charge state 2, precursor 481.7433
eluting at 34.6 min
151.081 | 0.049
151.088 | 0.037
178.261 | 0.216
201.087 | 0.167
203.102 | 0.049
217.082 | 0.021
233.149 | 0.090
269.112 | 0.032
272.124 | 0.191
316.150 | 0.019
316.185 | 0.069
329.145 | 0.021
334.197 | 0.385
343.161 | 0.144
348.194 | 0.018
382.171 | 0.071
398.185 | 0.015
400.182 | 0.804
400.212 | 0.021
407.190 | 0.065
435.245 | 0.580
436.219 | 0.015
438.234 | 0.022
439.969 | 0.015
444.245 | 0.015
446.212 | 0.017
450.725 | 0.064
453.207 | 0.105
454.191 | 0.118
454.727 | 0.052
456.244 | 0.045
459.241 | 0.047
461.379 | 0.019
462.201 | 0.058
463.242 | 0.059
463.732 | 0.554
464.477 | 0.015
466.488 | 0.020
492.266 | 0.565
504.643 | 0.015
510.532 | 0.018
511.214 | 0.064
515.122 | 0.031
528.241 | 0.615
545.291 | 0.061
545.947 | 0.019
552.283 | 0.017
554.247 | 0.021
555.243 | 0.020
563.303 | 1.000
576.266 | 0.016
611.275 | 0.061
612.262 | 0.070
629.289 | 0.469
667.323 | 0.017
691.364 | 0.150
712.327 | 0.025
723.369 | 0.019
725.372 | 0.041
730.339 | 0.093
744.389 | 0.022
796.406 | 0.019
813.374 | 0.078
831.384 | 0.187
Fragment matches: 233.15 [y2 +TL], 334.20 [y3 +T], 435.25 [y4 +T], 492.27 [y5 +G], 563.30 [y6 +A], 691.36 [y7 +Q], 201.09 [b2 +AE], 272.12 [b3 +A], 400.18 [b4 +Q], 528.24 [b6 +AG], 629.29 [b7 +T], 730.34 [b8 +T], 831.38 [b9 +T], 316.19 [y3-H2O], 545.29 [y6-H2O], 744.39 [y8-H2O], 382.17 [b4-H2O], 453.21 [b5-H2O], 454.19 [b5-NH3], 511.21 [b6-NH3], 611.28 [b7-H2O], 612.26 [b7-NH3], 712.33 [b8-H2O], 813.37 [b9-H2O], 203.10 [int(TT)], 329.15 [int(EAQ)]
Suggested sequence: AEAQAGTTTL (99%)
PTMs: none; Elemental formula: C39H67N11O17; Monoisotopic mass: 961.4716 Da; Precursor mass error: +0.4 ppm; Share of listed intensity explained: 76%; Bond coverage: 8 of 9; Protein match: Host cell factor 1 (HCFC1, P51610); Position in protein: 1593-1602; Protein's organism: Homo sapiens; Order not shown by the fragments: A1-E2

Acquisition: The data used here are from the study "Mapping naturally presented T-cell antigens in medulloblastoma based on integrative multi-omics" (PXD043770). organism=Homo sapiens. Experimental condition: material: brain tumor tissue; clinical group: medulloblastoma; extract: HLA class I immunoprecipitation (W6/32). Undigested sample; no protease applied. Acquired on Orbitrap Fusion Lumos with CID.